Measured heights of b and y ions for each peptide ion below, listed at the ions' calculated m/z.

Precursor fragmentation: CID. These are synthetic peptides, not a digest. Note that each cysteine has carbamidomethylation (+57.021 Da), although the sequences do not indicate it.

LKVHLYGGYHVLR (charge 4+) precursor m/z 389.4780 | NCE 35
```
175.119 ... 150 [y1]
239.660 ... 20 [b4++]
242.186 ... 20 [b2]
248.810 ... 60 [y6+++]
262.669 ... 60 [y4++]
267.817 ... 30 [y7+++]
288.203 ... 110 [y2]
290.173 ... 10 [b8+++]
296.202 ... 200 [b5++]
322.171 ... 20 [y8+++]
341.255 ... 10 [b3]
344.200 ... 20 [y5++]
359.866 ... 130 [y9+++]
372.711 ... 80 [y6++]
377.734 ... 40 [b6++]
401.222 ... 190 [y7++]
406.245 ... 220 [b7++]
423.236 ... 20 [b11+++]
434.756 ... 20 [b8++]
438.575 ... 1000 [y11+++]
460.931 ... 20 [b12+++]
478.314 ... 140 [b4]
481.274 ... 690 [y12+++]
482.754 ... 320 [y8++]
516.287 ... 120 [b9++]
524.330 ... 40 [y4]
539.296 ... 150 [y9++]
584.817 ... 40 [b10++]
607.825 ... 70 [y10++]
657.359 ... 20 [y11++]
801.437 ... 30 [y7]
```

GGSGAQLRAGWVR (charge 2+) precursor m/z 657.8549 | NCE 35
```
202.082 ... 10 [b3]
259.104 ... 20 [b4]
274.187 ... 80 [y2]
330.141 ... 80 [b5]
364.196 ... 30 [b8++]
372.717 ... 30 [y6++]
399.714 ... 20 [b9++]
428.225 ... 20 [b10++]
429.259 ... 50 [y7++]
458.199 ... 50 [b6]
460.267 ... 120 [y3]
493.288 ... 70 [y8++]
517.288 ... 390 [y4]
521.265 ... 60 [b11++]
528.807 ... 80 [y9++]
557.317 ... 160 [y10++]
570.799 ... 100 [b12++]
571.283 ... 160 [b7]
588.325 ... 810 [y5]
600.833 ... 80 [y11++]
629.344 ... 110 [y12++]
727.385 ... 1000 [b8]
744.426 ... 30 [y6]
798.422 ... 170 [b9]
855.443 ... 190 [b10]
857.510 ... 40 [y7]
985.569 ... 20 [y8]
1041.522 ... 400 [b11]
1113.628 ... 300 [y10]
1140.591 ... 790 [b12]
```

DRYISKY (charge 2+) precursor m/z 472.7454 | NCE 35
```
182.081 ... 370 [y1]
272.135 ... 40 [b2]
310.176 ... 130 [y2]
382.208 ... 130 [b6++]
397.208 ... 190 [y3]
415.232 ... 990 [y6++]
435.199 ... 50 [b3]
510.292 ... 20 [y4]
548.283 ... 620 [b4]
635.315 ... 1000 [b5]
673.356 ... 50 [y5]
763.410 ... 720 [b6]
```

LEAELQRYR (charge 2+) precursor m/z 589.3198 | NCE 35
```
175.119 ... 30 [y1]
243.134 ... 70 [b2]
311.675 ... 30 [y4++]
314.171 ... 40 [b3]
338.182 ... 60 [y2]
368.217 ... 210 [y5++]
432.738 ... 20 [y6++]
443.214 ... 30 [b4]
468.257 ... 1000 [y7++]
494.283 ... 20 [y3]
532.778 ... 70 [y8++]
556.298 ... 30 [b5]
622.342 ... 20 [y4]
735.426 ... 20 [y5]
840.457 ... 60 [b7]
935.506 ... 10 [y7]
1003.521 ... 90 [b8]
```

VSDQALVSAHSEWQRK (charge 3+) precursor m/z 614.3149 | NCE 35
```
187.108 ... 20 [b2]
302.135 ... 20 [b3]
430.193 ... 30 [b4]
431.272 ... 10 [y3]
485.746 ... 40 [y7++]
501.230 ... 50 [b5]
521.265 ... 60 [y8++]
548.275 ... 20 [b11++]
564.781 ... 230 [y9++]
670.857 ... 490 [y11++]
706.376 ... 520 [y12++]
713.383 ... 20 [b7]
746.394 ... 40 [y5]
770.405 ... 270 [y13++]
827.918 ... 1000 [y14++]
833.426 ... 40 [y6]
871.452 ... 770 [b9]
```

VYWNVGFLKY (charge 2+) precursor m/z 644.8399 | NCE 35
```
182.081 ... 20 [y1]
263.139 ... 230 [b2]
310.176 ... 300 [y2]
423.260 ... 130 [y3]
449.218 ... 90 [b3]
513.774 ... 290 [y8++]
554.303 ... 160 [b9++]
563.261 ... 170 [b4]
570.329 ... 120 [y4]
595.306 ... 100 [y9++]
627.350 ... 540 [y5]
662.330 ... 410 [b5]
719.351 ... 90 [b6]
726.419 ... 130 [y6]
840.461 ... 260 [y7]
866.420 ... 130 [b7]
979.504 ... 550 [b8]
1026.541 ... 1000 [y8]
1107.599 ... 300 [b9]
1189.604 ... 50 [y9]
```

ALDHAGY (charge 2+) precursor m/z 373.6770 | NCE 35
```
182.081 ... 140 [y1]
185.128 ... 240 [b2]
239.103 ... 50 [y2]
310.140 ... 20 [y3]
338.158 ... 40 [y6++]
437.214 ... 30 [b4]
447.199 ... 20 [y4]
508.251 ... 60 [b5]
562.226 ... 1000 [y5]
565.273 ... 230 [b6]
675.310 ... 70 [y6]
```

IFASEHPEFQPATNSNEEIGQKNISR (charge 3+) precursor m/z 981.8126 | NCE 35
```
375.235 ... 20 [y3]
458.272 ... 20 [y8++]
489.278 ... 70 [y4]
522.793 ... 20 [y9++]
548.271 ... 20 [b5]
617.373 ... 60 [y5]
644.336 ... 20 [y11++]
685.330 ... 220 [b6]
687.852 ... 40 [y12++]
728.349 ... 20 [b13++]
744.874 ... 30 [y13++]
745.432 ... 60 [y6]
785.370 ... 30 [b14++]
795.398 ... 60 [y14++]
802.453 ... 250 [y7]
828.886 ... 10 [b15++]
830.916 ... 10 [y15++]
879.442 ... 310 [y16++]
885.908 ... 20 [b16++]
911.426 ... 40 [b8]
915.537 ... 100 [y8]
943.472 ... 40 [y17++]
950.429 ... 40 [b17++]
1017.006 ... 80 [y18++]
1044.580 ... 70 [y9]
1058.494 ... 50 [b9]
1071.492 ... 20 [b19++]
1081.527 ... 50 [y19++]
1100.003 ... 10 [b20++]
1130.054 ... 1000 [y20++]
1164.032 ... 20 [b21++]
1173.622 ... 30 [y10]
1186.553 ... 240 [b10]
1198.583 ... 200 [y21++]
1263.104 ... 30 [y22++]
1285.101 ... 20 [b23++]
1287.665 ... 40 [y11]
1306.620 ... 50 [y23++]
1342.139 ... 130 [y24++]
1354.643 ... 40 [b12]
1374.697 ... 30 [y12]
1455.690 ... 30 [b13]
1488.740 ... 40 [y13]
1569.733 ... 20 [b14]
1589.788 ... 20 [y14]
1757.878 ... 30 [y16]
1770.808 ... 10 [b16]
```

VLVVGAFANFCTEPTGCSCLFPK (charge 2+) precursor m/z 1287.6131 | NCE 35
```
391.234 ... 50 [y3]
504.318 ... 30 [y4]
539.355 ... 20 [b6]
664.349 ... 40 [y5]
686.424 ... 50 [b7]
751.381 ... 80 [y6]
757.461 ... 70 [b8]
871.504 ... 50 [b9]
911.411 ... 40 [y7]
968.433 ... 110 [y8]
1018.572 ... 160 [b10]
1053.958 ... 10 [y18++]
1069.480 ... 30 [y9]
1082.469 ... 10 [y19++]
1132.003 ... 40 [y20++]
1166.533 ... 1000 [y10]
1178.603 ... 60 [b11]
1181.537 ... 60 [y21++]
1295.576 ... 30 [y11]
1396.624 ... 110 [y12]
1408.693 ... 220 [b13]
1556.654 ... 210 [y13]
1606.793 ... 20 [b15]
1703.723 ... 90 [y14]
1817.766 ... 100 [y15]
1823.845 ... 20 [b17]
1888.803 ... 60 [y16]
```

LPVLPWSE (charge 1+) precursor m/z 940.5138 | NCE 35
```
310.213 ... 60 [b3]
421.172 ... 40 [y3]
423.297 ... 80 [b4]
518.225 ... 1000 [y4]
520.349 ... 30 [b5]
631.309 ... 270 [y5]
706.429 ... 140 [b6]
793.461 ... 100 [b7]
827.430 ... 70 [y7]
```

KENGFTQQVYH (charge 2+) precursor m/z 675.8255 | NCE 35
```
258.145 ... 30 [b2]
319.140 ... 330 [y2]
339.166 ... 10 [b6++]
372.188 ... 20 [b3]
418.208 ... 100 [y3]
429.209 ... 20 [b4]
461.725 ... 30 [y7++]
467.225 ... 30 [b8++]
490.235 ... 30 [y8++]
516.759 ... 20 [b9++]
546.267 ... 100 [y4]
547.257 ... 30 [y9++]
576.278 ... 120 [b5]
598.291 ... 80 [b10++]
611.778 ... 190 [y10++]
775.373 ... 300 [y6]
805.384 ... 120 [b7]
922.442 ... 80 [y7]
933.442 ... 150 [b8]
979.463 ... 160 [y8]
1032.511 ... 650 [b9]
1093.506 ... 240 [y9]
1195.574 ... 1000 [b10]
1222.549 ... 230 [y10]
```

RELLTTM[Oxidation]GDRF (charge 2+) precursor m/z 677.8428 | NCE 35
```
286.151 ... 93 [b2]
322.187 ... 1000 [y2]
371.663 ... 56 [y6++]
399.235 ... 74 [b3]
494.236 ... 204 [y4]
512.319 ... 370 [b4]
595.303 ... 574 [b10++]
613.367 ... 185 [b5]
641.271 ... 74 [y5]
714.414 ... 93 [b6]
742.319 ... 37 [y6]
843.367 ... 56 [y7]
861.450 ... 74 [b7]
918.471 ... 19 [b8]
956.451 ... 37 [y8]
1033.498 ... 629 [b9]
1069.535 ... 93 [y9]
1198.577 ... 74 [y10]
```

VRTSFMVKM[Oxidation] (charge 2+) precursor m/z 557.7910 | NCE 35
```
166.053 ... 80 [y1]
256.177 ... 20 [b2]
294.148 ... 190 [y2]
393.217 ... 80 [y3]
411.221 ... 20 [b7++]
444.257 ... 30 [b4]
475.268 ... 40 [b8++]
508.257 ... 20 [y8++]
524.257 ... 40 [y4]
591.325 ... 60 [b5]
671.326 ... 10 [y5]
722.365 ... 290 [b6]
821.434 ... 1000 [b7]
859.405 ... 40 [y7]
949.529 ... 410 [b8]
```